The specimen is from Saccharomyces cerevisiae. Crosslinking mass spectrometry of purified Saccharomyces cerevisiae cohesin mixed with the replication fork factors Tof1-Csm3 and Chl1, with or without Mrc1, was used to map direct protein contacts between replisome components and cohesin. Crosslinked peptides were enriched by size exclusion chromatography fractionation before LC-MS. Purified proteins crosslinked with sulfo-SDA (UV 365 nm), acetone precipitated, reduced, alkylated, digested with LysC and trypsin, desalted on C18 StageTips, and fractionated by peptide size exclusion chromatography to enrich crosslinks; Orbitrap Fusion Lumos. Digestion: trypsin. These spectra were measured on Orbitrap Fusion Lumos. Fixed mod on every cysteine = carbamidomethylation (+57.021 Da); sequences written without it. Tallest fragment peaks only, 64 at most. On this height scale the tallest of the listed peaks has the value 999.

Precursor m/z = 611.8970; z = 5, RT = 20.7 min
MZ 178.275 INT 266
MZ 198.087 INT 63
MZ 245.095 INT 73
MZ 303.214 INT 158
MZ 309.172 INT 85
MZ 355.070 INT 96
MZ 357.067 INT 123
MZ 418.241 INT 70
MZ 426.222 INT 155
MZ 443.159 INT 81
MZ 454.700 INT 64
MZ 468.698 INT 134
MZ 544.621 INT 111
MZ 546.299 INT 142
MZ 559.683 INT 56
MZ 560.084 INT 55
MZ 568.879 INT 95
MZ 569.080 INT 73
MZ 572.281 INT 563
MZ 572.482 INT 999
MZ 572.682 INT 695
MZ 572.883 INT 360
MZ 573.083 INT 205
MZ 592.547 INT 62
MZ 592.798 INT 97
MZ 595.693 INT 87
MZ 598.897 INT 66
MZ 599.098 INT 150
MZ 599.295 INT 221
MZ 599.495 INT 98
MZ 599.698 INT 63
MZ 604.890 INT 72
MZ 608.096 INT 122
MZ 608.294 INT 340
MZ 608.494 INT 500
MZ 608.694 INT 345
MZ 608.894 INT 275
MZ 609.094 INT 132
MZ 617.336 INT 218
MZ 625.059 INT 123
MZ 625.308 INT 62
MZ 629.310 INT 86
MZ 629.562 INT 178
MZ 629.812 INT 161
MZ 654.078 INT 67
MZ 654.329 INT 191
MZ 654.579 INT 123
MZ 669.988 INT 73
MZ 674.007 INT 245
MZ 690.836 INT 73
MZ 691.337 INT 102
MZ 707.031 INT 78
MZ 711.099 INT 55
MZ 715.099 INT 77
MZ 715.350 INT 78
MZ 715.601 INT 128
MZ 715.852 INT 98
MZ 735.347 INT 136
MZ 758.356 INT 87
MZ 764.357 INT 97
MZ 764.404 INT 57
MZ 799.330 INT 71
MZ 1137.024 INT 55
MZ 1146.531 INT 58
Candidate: [Gln->pyro-Glu]-QSPM[Oxidation]VEEHVTSAEERPIVADSFAQDKR (fairly high, 90%)
Molecular formula: C129H203N37O47S
Intensity explained: 61%
Bonds covered: 11 of 26
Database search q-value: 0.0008
Species: Saccharomyces cerevisiae
Stretches of unproven order: Q1-S2, P3-M4, V5-H8, T10-E13, E14-D20, K26-R27
Identified fragments:
MZ 178.275 INT 266 "?"
MZ 198.087 INT 63 "?"
MZ 245.095 INT 73 "?"
MZ 303.214 INT 158 "y2"
MZ 309.172 INT 85 "y5 2+"
MZ 355.070 INT 96 "?"
MZ 357.067 INT 123 "?"
MZ 418.241 INT 70 "y3"
MZ 426.222 INT 155 "y7 2+"
MZ 443.159 INT 81 "b4"
MZ 454.700 INT 64 "?"
MZ 468.698 INT 134 "?"
MZ 544.621 INT 111 "y14 3+"
MZ 546.299 INT 142 "y4"
MZ 559.683 INT 56 "?"
MZ 560.084 INT 55 "?"
MZ 568.879 INT 95 "?"
MZ 569.080 INT 73 "?"
MZ 572.281 INT 563 "y25 5+"
MZ 572.482 INT 999 "y25 5+ isotope"
MZ 572.682 INT 695 "y25 5+ 2nd isotope"
MZ 572.883 INT 360 "y25 5+ 3rd isotope"
MZ 573.083 INT 205 "?"
MZ 592.547 INT 62 "?"
MZ 592.798 INT 97 "?"
MZ 595.693 INT 87 "?"
MZ 598.897 INT 66 "?"
MZ 599.098 INT 150 "parent-CH4SO 5+"
MZ 599.295 INT 221 "parent-CH4SO 5+ isotope"
MZ 599.495 INT 98 "parent-CH4SO 5+ 2nd isotope"
MZ 599.698 INT 63 "parent-CH4SO 5+ 3rd isotope"
MZ 604.890 INT 72 "?"
MZ 608.096 INT 122 "?"
MZ 608.294 INT 340 "parent-H2O 5+"
MZ 608.494 INT 500 "parent-NH3 5+"
MZ 608.694 INT 345 "parent-NH3 5+ isotope"
MZ 608.894 INT 275 "parent-NH3 5+ 2nd isotope"
MZ 609.094 INT 132 "parent-NH3 5+ 3rd isotope"
MZ 617.336 INT 218 "y5"
MZ 625.059 INT 123 "?"
MZ 625.308 INT 62 "?"
MZ 629.310 INT 86 "?"
MZ 629.562 INT 178 "?"
MZ 629.812 INT 161 "?"
MZ 654.078 INT 67 "?"
MZ 654.329 INT 191 "?"
MZ 654.579 INT 123 "?"
MZ 669.988 INT 73 "?"
MZ 674.007 INT 245 "y18 3+"
MZ 690.836 INT 73 "?"
MZ 691.337 INT 102 "?"
MZ 707.031 INT 78 "y19 3+"
MZ 711.099 INT 55 "?"
MZ 715.099 INT 77 "?"
MZ 715.350 INT 78 "?"
MZ 715.601 INT 128 "?"
MZ 715.852 INT 98 "?"
MZ 735.347 INT 136 "?"
MZ 758.356 INT 87 "?"
MZ 764.357 INT 97 "?"
MZ 764.404 INT 57 "y6"
MZ 799.330 INT 71 "?"
MZ 1137.024 INT 55 "?"
MZ 1146.531 INT 58 "b21 2+"